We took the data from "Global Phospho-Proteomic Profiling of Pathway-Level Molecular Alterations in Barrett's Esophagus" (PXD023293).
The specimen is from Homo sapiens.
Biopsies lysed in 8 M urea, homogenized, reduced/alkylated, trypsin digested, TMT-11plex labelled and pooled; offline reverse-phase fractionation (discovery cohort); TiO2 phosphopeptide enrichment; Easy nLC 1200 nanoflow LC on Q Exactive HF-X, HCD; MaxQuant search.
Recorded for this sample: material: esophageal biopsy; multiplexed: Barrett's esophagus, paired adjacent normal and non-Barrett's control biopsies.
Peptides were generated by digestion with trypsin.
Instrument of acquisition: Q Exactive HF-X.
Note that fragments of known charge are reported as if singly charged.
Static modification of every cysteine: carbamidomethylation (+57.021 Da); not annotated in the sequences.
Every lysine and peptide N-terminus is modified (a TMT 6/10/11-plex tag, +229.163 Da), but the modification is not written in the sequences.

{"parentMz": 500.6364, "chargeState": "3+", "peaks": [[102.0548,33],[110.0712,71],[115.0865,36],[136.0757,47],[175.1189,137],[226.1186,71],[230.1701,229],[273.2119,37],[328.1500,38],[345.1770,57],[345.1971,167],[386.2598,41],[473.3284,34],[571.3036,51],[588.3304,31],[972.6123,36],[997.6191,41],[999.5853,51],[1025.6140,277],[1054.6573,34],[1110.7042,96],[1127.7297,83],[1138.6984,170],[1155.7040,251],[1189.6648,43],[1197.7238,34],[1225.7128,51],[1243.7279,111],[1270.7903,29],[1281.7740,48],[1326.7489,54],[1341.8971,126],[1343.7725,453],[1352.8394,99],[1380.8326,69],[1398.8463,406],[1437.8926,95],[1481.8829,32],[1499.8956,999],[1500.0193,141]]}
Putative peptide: DSRPKLPQT
Posterior probability: 0.98
Modifications: only the fixed ones; Error: +0.0 ppm; Intensity explained: 45%; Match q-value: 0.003; Precursor neutral mass: 1498.887 Da
Assigned peaks: y1-H2O at 102.05, cleaved tag at 230.17, y3-NH3 at 328.15, y3 at 345.18, b1 at 345.20, b3-NH3 at 571.30, b3 at 588.33, b5-NH3 at 1025.61, b6-NH3 at 1138.70, a8 at 1352.84, b8 at 1380.83, parent at 1499.90